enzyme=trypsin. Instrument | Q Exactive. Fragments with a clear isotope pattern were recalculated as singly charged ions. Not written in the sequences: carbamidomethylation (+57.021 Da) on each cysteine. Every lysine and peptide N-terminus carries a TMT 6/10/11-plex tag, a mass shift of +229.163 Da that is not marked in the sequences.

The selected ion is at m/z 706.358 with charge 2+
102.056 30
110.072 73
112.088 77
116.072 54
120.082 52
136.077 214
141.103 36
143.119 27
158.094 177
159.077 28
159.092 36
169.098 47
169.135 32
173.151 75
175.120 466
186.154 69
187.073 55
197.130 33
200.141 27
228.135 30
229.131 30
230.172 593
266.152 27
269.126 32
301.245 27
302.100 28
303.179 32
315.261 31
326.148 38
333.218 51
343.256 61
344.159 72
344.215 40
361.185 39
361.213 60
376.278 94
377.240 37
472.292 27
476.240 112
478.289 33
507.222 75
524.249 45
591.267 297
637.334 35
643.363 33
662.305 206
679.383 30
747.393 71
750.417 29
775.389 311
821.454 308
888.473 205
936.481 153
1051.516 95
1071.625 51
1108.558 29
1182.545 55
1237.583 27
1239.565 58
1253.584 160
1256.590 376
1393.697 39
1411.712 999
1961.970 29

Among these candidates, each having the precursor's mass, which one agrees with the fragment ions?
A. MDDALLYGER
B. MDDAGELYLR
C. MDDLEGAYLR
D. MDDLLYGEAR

The answer is A. Matching the b and y ions to the spectrum gives 14 for A, 10 for B, 8 for C and 8 for D.

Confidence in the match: almost certain, 99%
Assigned peaks: precursor 1411.712; whole tag 230.172; y1 175.120; b5 775.389; y7 821.454; b3 591.267; immonium Y 136.077; b4 662.305; b6 888.473; y1-NH3 158.094; y8 936.481; b2 476.240; immonium R-NH3 112.088; y4-NH3 507.222; y3-NH3 344.159; a5 747.393; b1 361.213; DA internal 187.073; a1 333.218; y4 524.249; y3 361.185; y5 637.334; immonium E 102.056; b8 1108.558; y6 750.417; DDA internal 302.100; DA-CO internal 159.077